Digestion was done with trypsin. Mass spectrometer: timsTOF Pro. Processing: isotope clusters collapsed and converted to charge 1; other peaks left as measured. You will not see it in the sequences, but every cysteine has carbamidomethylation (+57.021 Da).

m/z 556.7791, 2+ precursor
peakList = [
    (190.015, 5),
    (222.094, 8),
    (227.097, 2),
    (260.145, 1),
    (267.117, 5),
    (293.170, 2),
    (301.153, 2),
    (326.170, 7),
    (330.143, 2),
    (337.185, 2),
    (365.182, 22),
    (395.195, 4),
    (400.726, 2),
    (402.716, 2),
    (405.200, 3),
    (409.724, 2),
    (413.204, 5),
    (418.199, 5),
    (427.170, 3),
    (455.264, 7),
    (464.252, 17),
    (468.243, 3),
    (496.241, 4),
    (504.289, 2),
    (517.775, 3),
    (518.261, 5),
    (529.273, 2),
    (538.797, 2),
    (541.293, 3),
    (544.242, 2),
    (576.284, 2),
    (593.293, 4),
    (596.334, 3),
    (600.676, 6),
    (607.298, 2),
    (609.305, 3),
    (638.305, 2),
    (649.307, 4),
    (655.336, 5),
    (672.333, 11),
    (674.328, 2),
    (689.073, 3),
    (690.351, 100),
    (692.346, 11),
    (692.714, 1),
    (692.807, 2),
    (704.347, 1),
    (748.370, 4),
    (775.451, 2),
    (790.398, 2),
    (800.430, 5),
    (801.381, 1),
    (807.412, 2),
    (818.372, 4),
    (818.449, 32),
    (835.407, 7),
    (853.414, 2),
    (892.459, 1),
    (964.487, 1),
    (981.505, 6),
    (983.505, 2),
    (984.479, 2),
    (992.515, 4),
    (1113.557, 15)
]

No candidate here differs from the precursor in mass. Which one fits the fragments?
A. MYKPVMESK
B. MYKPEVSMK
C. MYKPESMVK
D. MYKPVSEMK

B: MYKPEVSMK.

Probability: 0.99
Fragment ions:
- a(2), 267.117
- int(PEV), 326.170
- y(3), 365.182
- y(7)-H2O²⁺, 400.726
- b(3)-H2O, 405.200
- y(7)²⁺, 409.724
- int(PEVS), 413.204
- b(7)²⁺, 418.199
- y(4), 464.252
- int(YKPE), 518.261
- int(PEVSM), 544.242
- y(5), 593.293
- b(5), 649.307
- y(6)-H2O, 672.333
- y(6), 690.351
- b(6), 748.370
- y(7)-H2O, 800.430
- b(7)-NH3, 818.372
- y(7), 818.449
- b(7), 835.407
- y(8)-NH3, 964.487
- y(8), 981.505